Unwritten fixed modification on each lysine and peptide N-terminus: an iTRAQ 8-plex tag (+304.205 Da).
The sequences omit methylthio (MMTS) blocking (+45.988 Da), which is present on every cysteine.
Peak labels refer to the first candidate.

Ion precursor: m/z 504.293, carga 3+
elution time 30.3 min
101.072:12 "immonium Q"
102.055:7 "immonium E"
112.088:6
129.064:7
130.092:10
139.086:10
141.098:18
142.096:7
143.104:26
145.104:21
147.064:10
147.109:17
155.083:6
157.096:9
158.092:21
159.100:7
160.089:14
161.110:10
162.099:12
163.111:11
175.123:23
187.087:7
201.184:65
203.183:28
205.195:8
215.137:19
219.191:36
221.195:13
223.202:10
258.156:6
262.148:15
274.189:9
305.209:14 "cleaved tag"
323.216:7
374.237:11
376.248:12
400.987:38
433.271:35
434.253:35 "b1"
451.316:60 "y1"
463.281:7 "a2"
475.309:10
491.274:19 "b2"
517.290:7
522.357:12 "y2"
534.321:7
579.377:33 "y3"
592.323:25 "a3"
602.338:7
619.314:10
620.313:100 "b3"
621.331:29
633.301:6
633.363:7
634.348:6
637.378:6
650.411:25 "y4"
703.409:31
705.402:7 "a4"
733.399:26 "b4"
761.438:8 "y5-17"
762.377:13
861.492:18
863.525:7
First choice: EGEIQAGAK - high
Mods: only the fixed ones | Chemical formula: C51[13C]14H111N17[15N]2O21 | Calculated mass: 1509.8612 Da | Share of listed intensity explained: 35% | Cleavages seen: 8 of 8 | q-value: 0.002 | Protein match: Cytoplasmic dynein 1 intermediate chain 2 (DYNC1I2, Q13409) | Observed mass: 1509.857 Da

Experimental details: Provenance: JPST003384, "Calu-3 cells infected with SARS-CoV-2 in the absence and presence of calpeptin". Sampled organism(s): Homo sapiens. Conditions of this sample: strain: Calu-3; material: cells. Proteolysis was carried out with trypsin. The instrument in this experiment was TripleTOF 5600.